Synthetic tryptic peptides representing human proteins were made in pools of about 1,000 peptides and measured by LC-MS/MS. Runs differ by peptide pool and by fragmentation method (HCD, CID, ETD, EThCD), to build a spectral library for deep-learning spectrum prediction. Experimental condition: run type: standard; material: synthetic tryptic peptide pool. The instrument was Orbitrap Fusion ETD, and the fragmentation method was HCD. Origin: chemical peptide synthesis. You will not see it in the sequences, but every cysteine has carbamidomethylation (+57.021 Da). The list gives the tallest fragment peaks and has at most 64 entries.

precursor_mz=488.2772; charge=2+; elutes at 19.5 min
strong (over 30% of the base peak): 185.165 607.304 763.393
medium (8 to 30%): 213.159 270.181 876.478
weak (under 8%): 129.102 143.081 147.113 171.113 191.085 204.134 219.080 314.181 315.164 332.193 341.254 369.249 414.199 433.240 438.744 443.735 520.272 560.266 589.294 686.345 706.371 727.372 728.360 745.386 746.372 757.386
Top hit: VLGVSSTQGK (high)
Elemental formula: C41H74N12O15; Monoisotopic mass: 974.5397 Da; Precursor mass error: +0.2 ppm; Matched intensity: 94%; Cleavages seen: 9 of 9; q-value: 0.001; Termini: one end was not made by the enzyme; Order not shown by the fragments: none
Peak assignments: y1-H2O at 129.102; y1 at 147.113; internal LG at 171.113; a2 at 185.165; y2 at 204.134; b2 at 213.159; b3 at 270.181; y3-H2O at 314.181; y3-NH3 at 315.164; y3 at 332.193; a4 at 341.254; b4 at 369.249; y4 at 433.240; y9++ at 438.744; y5 at 520.272; y6-H2O at 589.294; y6 at 607.304; y7 at 706.371; y8-H2O at 745.386; y8-NH3 at 746.372; y8 at 763.393; y9 at 876.478